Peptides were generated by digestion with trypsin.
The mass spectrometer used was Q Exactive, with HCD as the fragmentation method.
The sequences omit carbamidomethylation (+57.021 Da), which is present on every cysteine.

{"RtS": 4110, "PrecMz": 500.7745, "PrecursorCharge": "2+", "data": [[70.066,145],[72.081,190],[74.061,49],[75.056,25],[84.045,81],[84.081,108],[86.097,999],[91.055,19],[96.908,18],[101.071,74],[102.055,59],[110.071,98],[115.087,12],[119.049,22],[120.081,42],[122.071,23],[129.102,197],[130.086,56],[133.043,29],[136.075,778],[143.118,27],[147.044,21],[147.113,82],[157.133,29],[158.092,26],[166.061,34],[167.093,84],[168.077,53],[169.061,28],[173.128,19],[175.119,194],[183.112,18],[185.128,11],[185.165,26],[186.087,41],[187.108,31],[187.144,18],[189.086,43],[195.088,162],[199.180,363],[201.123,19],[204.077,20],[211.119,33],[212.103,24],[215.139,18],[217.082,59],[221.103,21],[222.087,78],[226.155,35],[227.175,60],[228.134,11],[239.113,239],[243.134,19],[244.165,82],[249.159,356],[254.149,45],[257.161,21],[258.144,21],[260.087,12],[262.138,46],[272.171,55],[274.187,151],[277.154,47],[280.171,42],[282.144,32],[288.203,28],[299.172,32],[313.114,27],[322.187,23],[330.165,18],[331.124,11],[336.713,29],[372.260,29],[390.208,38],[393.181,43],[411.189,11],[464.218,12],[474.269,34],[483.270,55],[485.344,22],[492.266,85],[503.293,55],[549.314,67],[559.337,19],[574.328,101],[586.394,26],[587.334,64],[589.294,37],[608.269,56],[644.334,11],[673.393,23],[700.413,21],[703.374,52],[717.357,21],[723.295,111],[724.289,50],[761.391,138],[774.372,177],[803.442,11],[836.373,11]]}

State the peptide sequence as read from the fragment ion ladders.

Given a precursor m/z of 500.7745 and a charge of 2+, the neutral mass equals 999.534 Da.

With water plus a proton (19.018) as the starting point, the y ladder from the C-terminus reads:
y1 175.119: +156.101 = R
y2 274.187: +99.068 = V
y4 474.269: +200.082 = perhaps A + E (order unknown)
y5 589.294: +115.025 = D
y6 717.357: +128.063 = Q
y7 774.372: +57.015 = G
Last y -> MH+ (whole peptide): 226.17 = maybe L/I + L/I

These singly charged ions give only part of the sequence: [gap 226.17]GQD[gap 200.082]VR.

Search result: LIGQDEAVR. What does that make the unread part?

226.17 Da is LI, whose residues add up to 226.168.
200.082 Da is EA, whose residues add up to 200.080.
Whole peptide: calculated 999.535 Da, measured 999.534.

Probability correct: 0.99
Fragment annotation: imm. V = 72.081, imm. E-H2O = 84.045, imm. L/I = 86.097, imm. Q = 101.071, imm. E = 102.055, y1-NH3 = 158.092, y1 = 175.119, a2 = 199.180, b2 = 227.175, y2-NH3 = 257.161, y2 = 274.187, IGQ internal = 299.172, y4 = 474.269, precursor-NH3^2+ = 492.266, y5 = 589.294, y6 = 717.357, y7 = 774.372
Looks chimeric with: YGRPLLGCTIKPK (3+), giving y1 = 147.113, y2 = 244.165, y3 = 372.260, y4 = 485.344, y5 = 586.394, b6 = 700.413, y7 = 803.442